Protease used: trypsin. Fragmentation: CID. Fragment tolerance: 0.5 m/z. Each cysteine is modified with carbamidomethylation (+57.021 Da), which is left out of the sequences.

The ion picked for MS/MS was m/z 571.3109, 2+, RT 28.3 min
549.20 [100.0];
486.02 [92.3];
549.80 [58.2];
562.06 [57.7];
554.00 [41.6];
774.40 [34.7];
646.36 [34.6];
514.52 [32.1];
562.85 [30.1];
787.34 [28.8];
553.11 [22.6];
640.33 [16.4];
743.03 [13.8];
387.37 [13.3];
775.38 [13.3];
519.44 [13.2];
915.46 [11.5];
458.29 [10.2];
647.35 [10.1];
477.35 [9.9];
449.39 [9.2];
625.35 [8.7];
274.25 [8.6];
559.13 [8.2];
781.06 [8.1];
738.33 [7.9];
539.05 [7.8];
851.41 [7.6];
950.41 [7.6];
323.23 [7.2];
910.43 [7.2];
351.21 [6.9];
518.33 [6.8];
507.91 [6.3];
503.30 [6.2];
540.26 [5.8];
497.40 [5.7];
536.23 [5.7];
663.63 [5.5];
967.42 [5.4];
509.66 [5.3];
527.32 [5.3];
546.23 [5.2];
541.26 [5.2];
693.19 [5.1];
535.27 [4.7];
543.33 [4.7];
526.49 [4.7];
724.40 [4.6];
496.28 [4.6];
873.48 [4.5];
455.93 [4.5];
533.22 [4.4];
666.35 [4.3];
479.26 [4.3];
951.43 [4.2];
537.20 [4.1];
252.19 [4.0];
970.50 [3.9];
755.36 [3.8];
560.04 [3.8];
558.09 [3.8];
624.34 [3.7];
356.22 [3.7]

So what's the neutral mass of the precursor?
Mass (neutral) 1140.607 Da, computed as (m/z − 1.00728) × 2.

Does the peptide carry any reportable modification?
No.

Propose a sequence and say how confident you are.
1. NGPVQCVIVR (secure)

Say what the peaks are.
- 252.19: b3-NH3
- 274.25: y2
- 351.21: b4-NH3
- 387.37: y3
- 479.26: b5-NH3
- 486.02: y8^2
- 496.28: b5
- 514.52: y9^2
- 562.06: precursor-H2O^2
- 646.36: y5
- 647.35: y5 M+1
- 738.33: b7-NH3
- 755.36: b7
- 774.40: y6
- 775.38: y6 M+1
- 851.41: b8-NH3
- 873.48: y7
- 950.41: b9-NH3
- 951.43: b9-NH3 M+1
- 967.42: b9
- 970.50: y8

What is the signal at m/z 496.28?
Identity of m/z 496.28: b5 - the first 5 residues (NGPVQ), charge 1+.

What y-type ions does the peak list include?
y2, y3, y5, y6, y7, y8 and y9.